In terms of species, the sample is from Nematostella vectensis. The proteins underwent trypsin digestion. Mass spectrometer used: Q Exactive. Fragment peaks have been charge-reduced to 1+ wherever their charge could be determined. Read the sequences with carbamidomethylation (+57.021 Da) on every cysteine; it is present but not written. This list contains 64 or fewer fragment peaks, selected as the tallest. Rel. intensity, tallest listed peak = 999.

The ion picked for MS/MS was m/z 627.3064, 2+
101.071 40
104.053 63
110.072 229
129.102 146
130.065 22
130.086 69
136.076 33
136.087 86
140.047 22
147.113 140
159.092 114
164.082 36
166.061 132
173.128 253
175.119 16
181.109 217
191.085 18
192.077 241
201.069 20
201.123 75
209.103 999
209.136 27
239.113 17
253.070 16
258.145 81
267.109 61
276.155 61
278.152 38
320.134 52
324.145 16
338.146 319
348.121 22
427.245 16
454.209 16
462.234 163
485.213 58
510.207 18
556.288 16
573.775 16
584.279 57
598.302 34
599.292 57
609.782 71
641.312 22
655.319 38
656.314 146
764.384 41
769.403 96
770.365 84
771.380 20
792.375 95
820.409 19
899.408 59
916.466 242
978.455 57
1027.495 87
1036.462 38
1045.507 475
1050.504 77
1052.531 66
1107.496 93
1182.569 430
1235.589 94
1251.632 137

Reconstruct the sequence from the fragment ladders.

The 2+ precursor at m/z 627.3064 corresponds to a neutral mass of 1252.598 Da.

In the y series, reading runs from the C-terminus and begins at water plus a proton (19.018):
y1 147.113: +128.095 = K
y2 276.155: +129.042 = E
y3 462.234: +186.079 = W
y4 599.292: +137.058 = H
y5 656.314: +57.022 = G
y6 769.403: +113.089 = L/I
y7 916.466: +147.063 = F
y8 1045.507: +129.041 = E
y9 1182.569: +137.062 = H
Taking the last y ion from MH+ leaves 71.04 = A

Here is the b series, read from the N-terminus and starting from a proton (1.007):
b2 209.103: +208.096 = tentatively A + H, order unknown
b3 338.146: +129.043 = E
b4 485.213: +147.067 = F
b5 598.302: +113.089 = L/I
b6 655.319: +57.017 = G
b7 792.375: +137.056 = H
b8 978.455: +186.080 = W
b9 1107.496: +129.041 = E
Last b ion to MH+ minus water: 128.10 = K

The spectrum is assigned to AHEFLGHWEK, calculated mass 1252.599 Da. Note that the steps do not separate L from I.

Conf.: confident
Fragment matches:
110.072 → imm. H
129.102 → y1-H2O
130.086 → y1-NH3
147.113 → y1
159.092 → imm. W
181.109 → a2
209.103 → b2
239.113 → int HE-CO
258.145 → y2-H2O
267.109 → int HE
276.155 → y2
320.134 → b3-H2O
324.145 → int HW
338.146 → b3
462.234 → y3
485.213 → b4
510.207 → int GHWE
598.302 → b5
599.292 → y4
655.319 → b6
656.314 → y5
764.384 → a7
769.403 → y6
792.375 → b7
916.466 → y7
978.455 → b8
1027.495 → y8-H2O
1045.507 → y8
1107.496 → b9
1182.569 → y9